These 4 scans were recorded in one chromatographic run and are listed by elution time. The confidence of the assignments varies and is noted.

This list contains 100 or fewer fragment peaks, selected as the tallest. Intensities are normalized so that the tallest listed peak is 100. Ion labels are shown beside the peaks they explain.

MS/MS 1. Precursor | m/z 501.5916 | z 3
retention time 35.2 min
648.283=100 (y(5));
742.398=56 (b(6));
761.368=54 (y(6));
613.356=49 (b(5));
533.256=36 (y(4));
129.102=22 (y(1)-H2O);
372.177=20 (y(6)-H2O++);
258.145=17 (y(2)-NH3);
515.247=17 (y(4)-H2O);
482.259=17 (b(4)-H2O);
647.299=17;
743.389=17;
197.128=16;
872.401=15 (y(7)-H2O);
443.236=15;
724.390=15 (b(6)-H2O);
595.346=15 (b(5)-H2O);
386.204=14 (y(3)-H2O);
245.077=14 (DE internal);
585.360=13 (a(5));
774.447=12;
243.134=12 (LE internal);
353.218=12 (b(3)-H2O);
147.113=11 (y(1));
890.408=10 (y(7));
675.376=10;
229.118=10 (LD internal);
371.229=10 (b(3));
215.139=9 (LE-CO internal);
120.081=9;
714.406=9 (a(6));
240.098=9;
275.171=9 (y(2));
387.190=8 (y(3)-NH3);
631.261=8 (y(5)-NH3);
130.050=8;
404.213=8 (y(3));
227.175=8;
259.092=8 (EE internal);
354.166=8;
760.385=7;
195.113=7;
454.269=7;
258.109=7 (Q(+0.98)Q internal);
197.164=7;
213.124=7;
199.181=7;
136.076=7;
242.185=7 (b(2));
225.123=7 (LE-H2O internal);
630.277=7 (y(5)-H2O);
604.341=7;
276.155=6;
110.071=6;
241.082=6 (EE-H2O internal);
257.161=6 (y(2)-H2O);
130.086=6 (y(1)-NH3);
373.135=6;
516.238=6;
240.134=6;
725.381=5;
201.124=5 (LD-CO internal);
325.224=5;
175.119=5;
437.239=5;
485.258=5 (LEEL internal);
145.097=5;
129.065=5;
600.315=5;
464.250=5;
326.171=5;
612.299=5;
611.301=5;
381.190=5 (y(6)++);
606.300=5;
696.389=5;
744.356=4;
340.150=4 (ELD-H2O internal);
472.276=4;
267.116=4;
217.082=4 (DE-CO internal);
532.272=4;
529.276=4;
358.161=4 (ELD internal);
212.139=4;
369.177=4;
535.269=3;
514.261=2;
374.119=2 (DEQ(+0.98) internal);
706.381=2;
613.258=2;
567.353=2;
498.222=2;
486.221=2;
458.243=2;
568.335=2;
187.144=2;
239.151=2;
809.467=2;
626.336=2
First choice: KLEELELDEQ(+0.98)QK (80%); KLEELELDEQQ(+0.98)K (20%)
Too few site-determining ions to place the modification firmly.

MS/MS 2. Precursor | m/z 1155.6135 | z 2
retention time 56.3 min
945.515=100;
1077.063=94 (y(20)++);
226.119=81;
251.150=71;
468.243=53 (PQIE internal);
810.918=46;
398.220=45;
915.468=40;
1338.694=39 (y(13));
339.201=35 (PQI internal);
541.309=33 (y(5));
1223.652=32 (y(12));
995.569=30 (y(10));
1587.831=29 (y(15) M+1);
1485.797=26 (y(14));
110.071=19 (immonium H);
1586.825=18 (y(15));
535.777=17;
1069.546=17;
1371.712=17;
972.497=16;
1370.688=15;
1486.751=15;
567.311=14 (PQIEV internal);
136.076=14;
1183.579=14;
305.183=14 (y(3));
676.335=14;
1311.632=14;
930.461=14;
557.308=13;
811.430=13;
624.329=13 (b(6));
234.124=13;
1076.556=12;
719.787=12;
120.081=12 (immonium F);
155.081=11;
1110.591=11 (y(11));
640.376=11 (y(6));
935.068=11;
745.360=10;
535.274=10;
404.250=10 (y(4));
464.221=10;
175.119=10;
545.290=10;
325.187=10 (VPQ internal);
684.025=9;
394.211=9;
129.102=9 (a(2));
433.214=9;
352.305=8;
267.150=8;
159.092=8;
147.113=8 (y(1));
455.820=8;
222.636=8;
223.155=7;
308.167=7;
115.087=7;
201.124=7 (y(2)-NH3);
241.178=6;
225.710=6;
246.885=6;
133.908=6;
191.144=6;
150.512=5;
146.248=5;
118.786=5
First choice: GVPQIEVTFDIDANGIVHVSAK isolated at M+1 (90%)

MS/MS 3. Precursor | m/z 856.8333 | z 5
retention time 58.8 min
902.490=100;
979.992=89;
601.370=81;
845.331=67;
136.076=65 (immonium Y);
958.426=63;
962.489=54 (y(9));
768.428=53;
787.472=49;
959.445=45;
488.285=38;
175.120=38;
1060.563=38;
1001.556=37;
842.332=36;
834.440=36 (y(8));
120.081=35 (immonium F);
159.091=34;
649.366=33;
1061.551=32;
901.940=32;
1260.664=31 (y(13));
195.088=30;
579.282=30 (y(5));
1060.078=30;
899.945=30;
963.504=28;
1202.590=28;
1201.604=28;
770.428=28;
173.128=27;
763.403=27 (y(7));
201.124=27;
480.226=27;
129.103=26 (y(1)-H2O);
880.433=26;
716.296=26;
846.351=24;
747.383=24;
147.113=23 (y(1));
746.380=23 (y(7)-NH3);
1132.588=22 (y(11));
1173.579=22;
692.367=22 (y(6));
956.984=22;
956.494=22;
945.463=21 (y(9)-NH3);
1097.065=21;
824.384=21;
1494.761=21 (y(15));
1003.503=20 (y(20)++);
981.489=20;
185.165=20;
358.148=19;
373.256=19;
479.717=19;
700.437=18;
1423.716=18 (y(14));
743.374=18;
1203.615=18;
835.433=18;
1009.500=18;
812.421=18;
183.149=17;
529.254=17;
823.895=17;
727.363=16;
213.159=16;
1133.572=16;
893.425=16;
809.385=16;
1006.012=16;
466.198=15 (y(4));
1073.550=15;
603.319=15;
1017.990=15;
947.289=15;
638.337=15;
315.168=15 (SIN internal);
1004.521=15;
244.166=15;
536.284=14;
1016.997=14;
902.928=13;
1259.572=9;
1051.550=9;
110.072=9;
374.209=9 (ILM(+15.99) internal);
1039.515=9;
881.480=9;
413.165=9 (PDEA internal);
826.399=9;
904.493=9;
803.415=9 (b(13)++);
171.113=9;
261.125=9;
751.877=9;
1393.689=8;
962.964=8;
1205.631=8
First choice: VQRLLQDYFNGRDLNKSINPDEAVAYGAAVQAAILM(+15.99)GDK (90%)

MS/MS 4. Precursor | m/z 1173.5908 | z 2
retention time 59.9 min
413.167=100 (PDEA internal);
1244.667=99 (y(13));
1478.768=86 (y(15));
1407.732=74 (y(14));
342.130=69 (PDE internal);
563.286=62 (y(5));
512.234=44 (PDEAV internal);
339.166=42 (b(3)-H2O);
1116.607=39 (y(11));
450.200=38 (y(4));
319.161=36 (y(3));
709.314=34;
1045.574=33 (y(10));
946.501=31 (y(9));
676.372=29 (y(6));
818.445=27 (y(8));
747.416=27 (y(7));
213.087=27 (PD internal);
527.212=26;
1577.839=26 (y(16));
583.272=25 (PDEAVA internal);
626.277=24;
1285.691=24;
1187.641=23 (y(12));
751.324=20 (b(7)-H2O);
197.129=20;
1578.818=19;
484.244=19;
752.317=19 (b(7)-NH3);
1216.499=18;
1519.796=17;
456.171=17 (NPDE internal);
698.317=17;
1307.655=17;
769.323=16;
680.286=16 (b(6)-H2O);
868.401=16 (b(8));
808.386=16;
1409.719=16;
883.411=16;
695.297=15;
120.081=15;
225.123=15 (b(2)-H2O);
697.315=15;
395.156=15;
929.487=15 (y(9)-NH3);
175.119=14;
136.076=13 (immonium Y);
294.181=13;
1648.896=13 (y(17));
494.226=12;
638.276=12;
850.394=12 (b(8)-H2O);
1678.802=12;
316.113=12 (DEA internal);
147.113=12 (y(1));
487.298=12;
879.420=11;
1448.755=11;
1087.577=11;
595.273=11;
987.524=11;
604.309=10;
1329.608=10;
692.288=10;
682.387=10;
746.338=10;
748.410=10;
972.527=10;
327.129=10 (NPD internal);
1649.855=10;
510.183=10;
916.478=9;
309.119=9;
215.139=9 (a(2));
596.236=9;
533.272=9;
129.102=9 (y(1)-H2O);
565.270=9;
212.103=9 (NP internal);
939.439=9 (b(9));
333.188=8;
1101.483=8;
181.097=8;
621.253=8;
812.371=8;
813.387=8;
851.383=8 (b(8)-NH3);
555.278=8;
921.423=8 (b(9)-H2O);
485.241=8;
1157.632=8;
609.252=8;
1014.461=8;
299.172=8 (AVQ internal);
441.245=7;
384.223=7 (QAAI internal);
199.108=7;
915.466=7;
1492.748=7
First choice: (+42.01)-SINPDEAVAYGAAVQAAILMGDK (98%)

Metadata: The sample was sourced from Homo sapiens. The peptides come from proteins digested with trypsin. The method of fragmentation was HCD.